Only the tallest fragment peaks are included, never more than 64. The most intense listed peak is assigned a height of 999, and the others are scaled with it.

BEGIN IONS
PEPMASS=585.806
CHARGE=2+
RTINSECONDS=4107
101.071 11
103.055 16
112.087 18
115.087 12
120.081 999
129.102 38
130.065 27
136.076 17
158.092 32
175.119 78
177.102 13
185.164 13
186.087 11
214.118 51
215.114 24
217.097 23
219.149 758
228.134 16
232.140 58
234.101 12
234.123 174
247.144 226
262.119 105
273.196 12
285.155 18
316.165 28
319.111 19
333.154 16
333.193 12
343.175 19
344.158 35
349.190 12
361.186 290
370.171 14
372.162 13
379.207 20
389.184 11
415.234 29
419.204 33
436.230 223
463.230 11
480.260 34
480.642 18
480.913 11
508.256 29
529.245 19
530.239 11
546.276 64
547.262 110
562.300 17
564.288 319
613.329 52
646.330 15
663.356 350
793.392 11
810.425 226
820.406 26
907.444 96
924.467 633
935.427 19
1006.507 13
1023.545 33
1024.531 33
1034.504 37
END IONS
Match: FVNFVQGFGR
Match probability: 0.99
Cleavages seen: 9 of 9
Source protein: RH08962p (RpS30, Q7JYY0)
Observed mass: 1169.597 Da
Explained peaks: 101.071 -> Imm-Q | 112.087 -> Imm-R-NH3 | 120.081 -> Imm-F | 158.092 -> y1-NH3 | 175.119 -> y1 | 186.087 -> internal QG | 214.118 -> internal VN | 215.114 -> y2-NH3 | 219.149 -> a2 | 228.134 -> internal VQ | 232.140 -> y2 | 234.123 -> internal NF-CO | 247.144 -> b2 | 262.119 -> internal NF | 285.155 -> internal VQG | 333.154 -> internal QGF | 333.193 -> a3 | 343.175 -> b3-H2O | 344.158 -> b3-NH3 | 361.186 -> b3 | 379.207 -> y3 | 419.204 -> y4-NH3 | 436.230 -> y4 | 480.260 -> a4 | 508.256 -> b4 | 547.262 -> y5-NH3 | 564.288 -> y5 | 646.330 -> y6-NH3 | 663.356 -> y6 | 793.392 -> y7-NH3 | 810.425 -> y7 | 907.444 -> y8-NH3 | 924.467 -> y8 | 1006.507 -> y9-NH3 | 1023.545 -> y9

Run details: Species: Drosophila melanogaster. Digestion enzyme: trypsin. MS/MS on Q Exactive, fragmentation by HCD.